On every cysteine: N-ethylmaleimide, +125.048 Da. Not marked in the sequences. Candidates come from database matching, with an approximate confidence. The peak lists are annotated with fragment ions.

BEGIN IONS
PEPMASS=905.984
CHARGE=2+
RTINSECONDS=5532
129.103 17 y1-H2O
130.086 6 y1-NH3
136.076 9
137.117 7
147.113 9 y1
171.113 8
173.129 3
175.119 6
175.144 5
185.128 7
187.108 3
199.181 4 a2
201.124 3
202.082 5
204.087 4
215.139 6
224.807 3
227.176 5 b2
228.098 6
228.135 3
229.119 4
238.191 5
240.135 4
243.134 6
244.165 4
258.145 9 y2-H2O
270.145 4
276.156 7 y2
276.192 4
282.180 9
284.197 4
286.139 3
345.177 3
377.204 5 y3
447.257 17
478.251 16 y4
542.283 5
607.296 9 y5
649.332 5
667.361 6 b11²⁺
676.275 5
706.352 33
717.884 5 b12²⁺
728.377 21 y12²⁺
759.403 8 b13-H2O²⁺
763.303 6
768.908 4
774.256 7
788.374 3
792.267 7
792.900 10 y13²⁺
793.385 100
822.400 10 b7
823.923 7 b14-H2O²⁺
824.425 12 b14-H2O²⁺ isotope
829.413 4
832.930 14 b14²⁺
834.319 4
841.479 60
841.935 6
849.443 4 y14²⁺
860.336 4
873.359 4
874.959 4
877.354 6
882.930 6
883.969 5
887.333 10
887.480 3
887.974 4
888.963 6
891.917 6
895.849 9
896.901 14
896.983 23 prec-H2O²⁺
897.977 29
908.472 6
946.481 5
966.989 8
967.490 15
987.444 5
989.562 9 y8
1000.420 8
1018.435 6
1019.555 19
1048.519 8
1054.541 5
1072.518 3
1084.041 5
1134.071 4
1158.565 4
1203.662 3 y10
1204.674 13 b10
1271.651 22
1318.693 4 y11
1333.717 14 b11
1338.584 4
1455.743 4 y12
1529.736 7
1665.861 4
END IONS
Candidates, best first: {"LLEHDVDRLLETTEK": "firm"}
Modified residues: none | Elemental formula: C78H131N21O28 | Theoretical neutral mass: 1809.9472 Da | Intensity explained: 28% | Bond coverage: 11 of 14 | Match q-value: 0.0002 | Order not fixed by the main ion series: V6-D7, R8-L10

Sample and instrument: Material from Drosophila melanogaster was analysed. Conditions of this sample: strain: S2R+; material: cells; silac mix: Hakai knockdown (heavy) vs lacZ control knockdown (light), forward. Proteolysis was carried out with trypsin. Acquisition: HCD on Q Exactive Plus.